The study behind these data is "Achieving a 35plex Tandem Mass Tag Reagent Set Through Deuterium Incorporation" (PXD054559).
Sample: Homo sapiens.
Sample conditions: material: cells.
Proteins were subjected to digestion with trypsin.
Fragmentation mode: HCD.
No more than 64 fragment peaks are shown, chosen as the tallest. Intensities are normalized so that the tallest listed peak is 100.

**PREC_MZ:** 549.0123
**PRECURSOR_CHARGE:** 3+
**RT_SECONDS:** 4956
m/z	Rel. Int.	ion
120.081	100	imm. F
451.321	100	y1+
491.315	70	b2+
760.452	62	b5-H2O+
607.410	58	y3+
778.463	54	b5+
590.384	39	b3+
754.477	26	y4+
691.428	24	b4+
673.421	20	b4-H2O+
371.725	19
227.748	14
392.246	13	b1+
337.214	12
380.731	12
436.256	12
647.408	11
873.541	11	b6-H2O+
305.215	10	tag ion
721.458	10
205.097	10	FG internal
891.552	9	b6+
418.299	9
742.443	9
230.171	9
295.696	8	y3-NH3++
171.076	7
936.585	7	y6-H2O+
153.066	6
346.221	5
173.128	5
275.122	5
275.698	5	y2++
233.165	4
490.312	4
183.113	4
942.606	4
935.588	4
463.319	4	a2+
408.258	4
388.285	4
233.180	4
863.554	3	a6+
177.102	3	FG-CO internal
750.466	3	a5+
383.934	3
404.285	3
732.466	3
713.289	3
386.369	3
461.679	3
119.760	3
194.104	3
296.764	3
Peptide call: (tmtpro)-SVVTSIFGVK(tmtpro) - 0.99
Elemental formula: C64[13C]14H131N13[15N]4O20 | Precursor mass error: +2.6 ppm | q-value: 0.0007 | Protein match: Isoleucine--tRNA ligase, cytoplasmic (IARS1, P41252) | Position in protein: 1116-1125 | Residues whose order the peaks leave open: none